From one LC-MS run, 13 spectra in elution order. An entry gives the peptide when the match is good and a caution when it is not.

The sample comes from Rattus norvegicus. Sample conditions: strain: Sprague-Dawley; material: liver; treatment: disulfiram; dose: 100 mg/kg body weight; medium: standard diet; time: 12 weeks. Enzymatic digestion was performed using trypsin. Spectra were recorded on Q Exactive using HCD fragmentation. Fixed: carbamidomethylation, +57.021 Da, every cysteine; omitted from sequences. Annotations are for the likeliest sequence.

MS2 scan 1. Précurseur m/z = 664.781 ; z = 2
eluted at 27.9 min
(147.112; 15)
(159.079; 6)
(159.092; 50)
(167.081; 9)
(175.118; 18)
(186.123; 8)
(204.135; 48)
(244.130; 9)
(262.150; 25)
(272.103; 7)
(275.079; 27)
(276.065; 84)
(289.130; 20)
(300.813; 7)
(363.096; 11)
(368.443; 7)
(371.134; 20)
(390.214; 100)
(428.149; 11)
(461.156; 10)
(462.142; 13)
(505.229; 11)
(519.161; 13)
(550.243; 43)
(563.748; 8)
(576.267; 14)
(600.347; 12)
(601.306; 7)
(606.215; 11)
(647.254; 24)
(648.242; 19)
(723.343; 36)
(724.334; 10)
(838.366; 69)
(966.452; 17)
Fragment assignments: 175.12 = y1; 262.15 = y2; 505.23 = y4; 576.27 = y5; 723.34 = y6; 838.37 = y7; 966.45 = y8; 563.75 = y9++; 363.10 = b3; 606.22 = b5
Shortlist:
1. SDCKDFANESR: 0.99

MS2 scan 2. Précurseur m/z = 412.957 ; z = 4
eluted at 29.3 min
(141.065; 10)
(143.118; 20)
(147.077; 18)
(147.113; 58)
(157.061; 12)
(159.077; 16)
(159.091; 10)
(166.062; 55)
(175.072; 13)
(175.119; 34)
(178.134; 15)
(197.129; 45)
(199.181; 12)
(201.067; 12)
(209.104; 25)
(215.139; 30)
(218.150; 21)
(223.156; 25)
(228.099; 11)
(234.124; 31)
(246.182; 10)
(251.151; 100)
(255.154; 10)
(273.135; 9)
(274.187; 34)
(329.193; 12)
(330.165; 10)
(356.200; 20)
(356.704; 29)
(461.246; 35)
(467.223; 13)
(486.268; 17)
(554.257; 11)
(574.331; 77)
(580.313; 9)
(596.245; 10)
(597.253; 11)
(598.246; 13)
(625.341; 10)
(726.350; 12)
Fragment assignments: 147.11 = y1; 218.15 = y2; 726.35 = y8; 330.17 = b3; 215.14 = a2
Shortlist:
1. ELSSAVAHQGEGHGAAK: 0.90

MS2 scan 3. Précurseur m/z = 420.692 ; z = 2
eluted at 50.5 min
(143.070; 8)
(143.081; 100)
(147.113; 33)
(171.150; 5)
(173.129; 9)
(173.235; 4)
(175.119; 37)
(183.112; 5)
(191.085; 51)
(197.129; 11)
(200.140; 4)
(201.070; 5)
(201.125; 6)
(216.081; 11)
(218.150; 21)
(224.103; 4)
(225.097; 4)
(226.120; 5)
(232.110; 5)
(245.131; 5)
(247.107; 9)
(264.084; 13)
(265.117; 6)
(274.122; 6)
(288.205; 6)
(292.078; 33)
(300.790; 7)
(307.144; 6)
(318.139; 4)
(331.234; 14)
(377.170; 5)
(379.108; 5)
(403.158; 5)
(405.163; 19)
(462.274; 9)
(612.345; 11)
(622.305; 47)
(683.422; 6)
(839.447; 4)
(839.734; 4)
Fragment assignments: 147.11 = y1; 218.15 = y2; 331.23 = y3; 462.27 = y4; 622.31 = y5; 379.11 = b3; 200.14 = y2-H2O; 201.13 = y2-NH3; 201.07 = b2-H2O; 191.09 = a2; 405.16 = int(CML)
Shortlist:
1. SMCMLAK: 0.99

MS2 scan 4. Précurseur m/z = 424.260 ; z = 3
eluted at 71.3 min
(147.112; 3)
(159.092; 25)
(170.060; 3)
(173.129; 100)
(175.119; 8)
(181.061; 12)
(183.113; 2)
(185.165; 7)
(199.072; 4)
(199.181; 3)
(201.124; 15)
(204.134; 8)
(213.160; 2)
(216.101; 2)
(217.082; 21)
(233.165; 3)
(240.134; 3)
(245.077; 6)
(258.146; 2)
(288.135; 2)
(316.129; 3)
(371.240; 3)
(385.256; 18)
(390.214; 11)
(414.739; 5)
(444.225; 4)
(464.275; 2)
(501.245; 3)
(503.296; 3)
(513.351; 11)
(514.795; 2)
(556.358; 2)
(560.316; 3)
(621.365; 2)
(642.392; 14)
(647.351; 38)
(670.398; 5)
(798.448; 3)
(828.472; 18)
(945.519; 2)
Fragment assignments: 175.12 = y1; 371.24 = y3; 556.36 = y5; 670.40 = y6; 798.45 = y7; 945.52 = y8; 213.16 = b2; 185.17 = a2
Shortlist:
1. VLLFQNGKPVR: 0.90
Likely also present: DETVWEKPLR (3+), giving 245.08 = b2; 385.26 = y3; 513.35 = y4; 642.39 = y5; 828.47 = y6

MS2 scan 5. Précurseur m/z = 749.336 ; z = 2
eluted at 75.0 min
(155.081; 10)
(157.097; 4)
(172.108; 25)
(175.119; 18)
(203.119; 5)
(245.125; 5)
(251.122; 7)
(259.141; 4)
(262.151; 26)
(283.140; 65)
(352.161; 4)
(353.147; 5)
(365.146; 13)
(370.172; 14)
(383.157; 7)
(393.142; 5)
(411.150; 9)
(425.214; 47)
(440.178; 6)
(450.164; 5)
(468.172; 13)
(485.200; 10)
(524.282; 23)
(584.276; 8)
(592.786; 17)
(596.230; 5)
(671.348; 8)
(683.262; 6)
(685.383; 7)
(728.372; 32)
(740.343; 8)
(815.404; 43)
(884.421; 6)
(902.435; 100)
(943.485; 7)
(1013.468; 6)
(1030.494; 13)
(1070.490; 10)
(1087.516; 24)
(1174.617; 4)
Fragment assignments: 175.12 = y1; 262.15 = y2; 425.21 = y3; 524.28 = y4; 671.35 = y5; 728.37 = y6; 815.40 = y7; 902.44 = y8; 1030.49 = y9; 1087.52 = y10; 592.79 = y11++; 411.15 = b4; 468.17 = b5; 596.23 = b6; 683.26 = b7; 245.13 = y2-NH3; 884.42 = y8-H2O; 1013.47 = y9-NH3; 1070.49 = y10-NH3; 584.28 = y11-NH3++; 393.14 = b4-H2O; 450.16 = b5-H2O; 383.16 = a4; 440.18 = a5; 155.08 = int(PG); 283.14 = int(PGQ); 370.17 = int(SPGQ)
Shortlist:
1. [Gln->pyro-Glu]-QDSPGQSSGFVYSR: 0.99

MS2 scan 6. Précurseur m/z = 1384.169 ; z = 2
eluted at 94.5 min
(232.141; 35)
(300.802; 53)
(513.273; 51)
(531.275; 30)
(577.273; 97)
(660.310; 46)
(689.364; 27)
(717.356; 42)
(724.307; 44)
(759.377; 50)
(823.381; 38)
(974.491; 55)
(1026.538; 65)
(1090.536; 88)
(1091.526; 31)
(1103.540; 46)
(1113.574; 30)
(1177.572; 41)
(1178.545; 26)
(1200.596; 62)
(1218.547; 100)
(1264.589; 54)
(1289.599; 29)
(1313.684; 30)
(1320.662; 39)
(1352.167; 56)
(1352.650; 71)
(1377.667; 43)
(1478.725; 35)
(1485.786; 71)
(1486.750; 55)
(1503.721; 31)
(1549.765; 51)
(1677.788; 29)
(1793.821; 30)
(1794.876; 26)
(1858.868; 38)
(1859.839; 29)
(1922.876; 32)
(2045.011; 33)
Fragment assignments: 232.14 = y2; 577.27 = y5; 724.31 = y6; 823.38 = y7; 1090.54 = y10; 1177.57 = y11; 1264.59 = y12; 1377.67 = y13; 1478.73 = y14; 1549.77 = y15; 1793.82 = y17; 1922.88 = y18; 531.28 = b5; 717.36 = b6; 974.49 = b8; 1103.54 = b9; 1218.55 = b10; 1289.60 = b11; 1503.72 = b13; 1677.79 = b15; 660.31 = y6-CH4SO; 759.38 = y7-CH4SO; 1026.54 = y10-CH4SO; 1113.57 = y11-CH4SO; 1200.60 = y12-CH4SO; 1313.68 = y13-CH4SO; 1858.87 = y18-CH4SO; 513.27 = b5-H2O; 1352.17 = precursor-CH4SO++
Shortlist:
1. TITSQWKEEDATLSSPAVVM[Oxidation]PTM[Oxidation]GR: 0.99

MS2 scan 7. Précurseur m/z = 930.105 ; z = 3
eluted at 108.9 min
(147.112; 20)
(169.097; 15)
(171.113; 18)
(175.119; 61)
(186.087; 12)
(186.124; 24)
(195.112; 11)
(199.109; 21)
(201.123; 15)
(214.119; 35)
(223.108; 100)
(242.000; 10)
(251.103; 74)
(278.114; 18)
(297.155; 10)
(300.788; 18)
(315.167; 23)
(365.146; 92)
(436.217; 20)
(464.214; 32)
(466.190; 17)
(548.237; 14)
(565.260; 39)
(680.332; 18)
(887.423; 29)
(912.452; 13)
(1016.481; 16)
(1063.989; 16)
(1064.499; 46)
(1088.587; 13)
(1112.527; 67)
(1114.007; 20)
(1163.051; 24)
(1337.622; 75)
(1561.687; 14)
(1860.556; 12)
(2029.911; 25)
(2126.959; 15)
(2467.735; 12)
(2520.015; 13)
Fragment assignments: 175.12 = y1; 680.33 = y5; 1337.62 = y10; 1561.69 = y12; 2029.91 = y16; 2126.96 = y17; 1063.99 = y17++; 1112.53 = y18++; 1163.05 = y19++; 251.10 = b2; 365.15 = b3; 464.21 = b4; 565.26 = b5; 548.24 = b5-NH3; 223.11 = a2; 436.22 = a4; 171.11 = int(TP-CO); 186.12 = int(NV-CO); 195.11 = int(PP); 199.11 = int(TP); 201.12 = int(VT); 214.12 = int(NV); 278.11 = int(YN); 297.16 = int(NVT-H2O); 315.17 = int(NVT)
Shortlist:
1. SYNVTPPPIEESHPFFHEIYNDR: 0.90

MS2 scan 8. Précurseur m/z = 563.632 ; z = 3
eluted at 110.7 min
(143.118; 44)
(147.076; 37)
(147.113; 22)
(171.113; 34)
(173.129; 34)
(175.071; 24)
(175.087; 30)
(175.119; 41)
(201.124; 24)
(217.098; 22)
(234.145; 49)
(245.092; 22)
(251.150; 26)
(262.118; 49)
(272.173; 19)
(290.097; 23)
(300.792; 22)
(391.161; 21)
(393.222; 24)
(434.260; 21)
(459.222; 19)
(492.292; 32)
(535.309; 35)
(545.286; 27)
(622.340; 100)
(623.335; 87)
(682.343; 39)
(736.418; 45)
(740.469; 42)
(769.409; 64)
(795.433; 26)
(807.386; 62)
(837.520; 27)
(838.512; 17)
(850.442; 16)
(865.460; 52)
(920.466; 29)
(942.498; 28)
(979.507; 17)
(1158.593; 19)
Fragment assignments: 147.11 = y1; 234.15 = y2; 434.26 = y4; 535.31 = y5; 622.34 = y6; 769.41 = y7; 1158.59 = y10; 175.07 = b2; 290.10 = b3; 807.39 = b7; 920.47 = b8; 865.46 = y8-NH3; 147.08 = a2
Shortlist:
1. SSDLKFEIFSTSISK: 0.99

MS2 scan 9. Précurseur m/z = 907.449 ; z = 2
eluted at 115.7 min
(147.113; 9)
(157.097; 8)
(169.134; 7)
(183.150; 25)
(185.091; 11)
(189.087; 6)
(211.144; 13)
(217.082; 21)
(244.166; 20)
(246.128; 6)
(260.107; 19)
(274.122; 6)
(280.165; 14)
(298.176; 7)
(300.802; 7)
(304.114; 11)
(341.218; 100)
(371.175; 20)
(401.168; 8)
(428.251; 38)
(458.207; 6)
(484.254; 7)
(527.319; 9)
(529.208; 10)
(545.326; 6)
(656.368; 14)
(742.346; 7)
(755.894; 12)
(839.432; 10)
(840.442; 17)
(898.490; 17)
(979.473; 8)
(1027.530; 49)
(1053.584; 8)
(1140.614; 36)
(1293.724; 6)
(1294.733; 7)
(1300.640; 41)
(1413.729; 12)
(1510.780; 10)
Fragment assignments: 147.11 = y1; 244.17 = y2; 341.22 = y3; 428.25 = y4; 527.32 = y5; 656.37 = y6; 898.49 = y8; 1027.53 = y9; 1140.61 = y10; 1300.64 = y11; 1413.73 = y12; 1510.78 = y13; 755.89 = y13++; 217.08 = b2; 304.11 = b3; 401.17 = b4; 189.09 = a2; 157.10 = int(SP-CO); 183.15 = int(PL-CO); 185.09 = int(SP); 211.14 = int(PL); 246.13 = int(LC-CO); 274.12 = int(LC); 280.17 = int(SPL-H2O); 298.18 = int(SPL); 371.18 = int(PLC); 458.21 = int(SPLC); 742.35 = int(PLCIEE)
Shortlist:
1. TDSPLCIEEIEVSPPK: 0.99

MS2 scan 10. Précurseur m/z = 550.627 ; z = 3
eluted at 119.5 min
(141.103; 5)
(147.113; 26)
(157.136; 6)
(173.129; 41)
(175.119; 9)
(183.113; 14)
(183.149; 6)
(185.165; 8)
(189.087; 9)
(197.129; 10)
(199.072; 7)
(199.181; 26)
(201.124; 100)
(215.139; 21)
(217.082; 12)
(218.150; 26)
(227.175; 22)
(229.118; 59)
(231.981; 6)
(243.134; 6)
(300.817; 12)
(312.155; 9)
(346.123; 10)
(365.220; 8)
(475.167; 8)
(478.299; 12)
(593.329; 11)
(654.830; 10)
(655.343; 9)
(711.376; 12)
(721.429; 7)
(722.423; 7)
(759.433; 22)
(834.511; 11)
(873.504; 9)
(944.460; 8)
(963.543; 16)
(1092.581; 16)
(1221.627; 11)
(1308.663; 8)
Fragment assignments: 147.11 = y1; 218.15 = y2; 365.22 = y3; 183.11 = y3++; 478.30 = y4; 593.33 = y5; 721.43 = y6; 834.51 = y7; 963.54 = y8; 1092.58 = y9; 1221.63 = y10; 1308.66 = y11; 654.83 = y11++; 711.38 = y12++; 229.12 = b2; 201.12 = a2; 189.09 = int(SE-CO); 199.07 = int(SE-H2O); 215.14 = int(EL-CO); 217.08 = int(SE); 243.13 = int(EL); 346.12 = int(SEE); 475.17 = int(SEEE)
Shortlist:
1. VELSEEELKDLFAK: 0.99

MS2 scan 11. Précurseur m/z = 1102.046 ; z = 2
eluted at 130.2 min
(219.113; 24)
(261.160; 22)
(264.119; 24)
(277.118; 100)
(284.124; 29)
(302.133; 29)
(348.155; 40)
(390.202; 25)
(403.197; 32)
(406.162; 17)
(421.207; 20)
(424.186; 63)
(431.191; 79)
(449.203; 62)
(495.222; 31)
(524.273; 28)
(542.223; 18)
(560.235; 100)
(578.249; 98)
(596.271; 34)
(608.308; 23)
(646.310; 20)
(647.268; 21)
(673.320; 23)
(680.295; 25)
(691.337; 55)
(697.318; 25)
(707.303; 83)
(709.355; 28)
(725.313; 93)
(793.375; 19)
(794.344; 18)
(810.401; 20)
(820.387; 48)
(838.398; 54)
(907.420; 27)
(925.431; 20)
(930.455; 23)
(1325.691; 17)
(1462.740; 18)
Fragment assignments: 1325.69 = y11; 1462.74 = y12
Shortlist:
1. [Gln->pyro-Glu]-QSGVKEEHSFTVMEFVLPR: 0.60
2. something else: 0.40

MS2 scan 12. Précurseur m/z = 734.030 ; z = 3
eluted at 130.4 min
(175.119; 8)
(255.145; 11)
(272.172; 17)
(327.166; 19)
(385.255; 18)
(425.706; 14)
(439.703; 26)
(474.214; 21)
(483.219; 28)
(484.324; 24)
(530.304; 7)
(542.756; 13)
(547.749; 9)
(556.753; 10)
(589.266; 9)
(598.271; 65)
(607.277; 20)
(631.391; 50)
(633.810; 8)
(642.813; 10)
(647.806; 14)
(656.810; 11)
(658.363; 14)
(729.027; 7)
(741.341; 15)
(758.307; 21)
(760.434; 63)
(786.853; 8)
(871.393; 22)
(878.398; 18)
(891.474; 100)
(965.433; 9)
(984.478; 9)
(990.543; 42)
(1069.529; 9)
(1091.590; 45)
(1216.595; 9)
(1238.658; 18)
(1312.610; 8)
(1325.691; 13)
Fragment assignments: 1069.53 = y9; 1216.60 = y10; 758.31 = b7; 871.39 = b8; 984.48 = b9
Shortlist:
1. HYDDAVGIIFSTAYSYHLK: 0.60
2. something else: 0.40

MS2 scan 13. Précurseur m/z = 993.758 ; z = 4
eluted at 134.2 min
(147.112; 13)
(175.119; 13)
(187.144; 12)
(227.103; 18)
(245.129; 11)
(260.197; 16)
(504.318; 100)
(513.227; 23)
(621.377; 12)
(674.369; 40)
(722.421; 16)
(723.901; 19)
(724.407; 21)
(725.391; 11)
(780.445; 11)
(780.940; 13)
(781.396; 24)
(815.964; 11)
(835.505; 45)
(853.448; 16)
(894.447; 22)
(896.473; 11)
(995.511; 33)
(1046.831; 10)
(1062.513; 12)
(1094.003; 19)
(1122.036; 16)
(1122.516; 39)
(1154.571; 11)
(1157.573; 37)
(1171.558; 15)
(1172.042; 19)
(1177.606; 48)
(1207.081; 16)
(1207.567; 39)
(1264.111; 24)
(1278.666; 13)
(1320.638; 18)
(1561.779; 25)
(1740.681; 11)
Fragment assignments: 147.11 = y1; 260.20 = y2; 504.32 = y4; 853.45 = y7; 1171.56 = y20++; 1207.08 = y21++; 722.42 = b6; 835.51 = b7; 674.37 = b12++; 723.90 = b13++; 780.45 = b14++; 815.96 = b15++; 187.14 = a2; 724.41 = b13++ isotope; 780.94 = b14++ isotope
Shortlist:
1. TIKHELLPSVNDVIAVGPSHFYATNDHYFSDPFLK: 0.90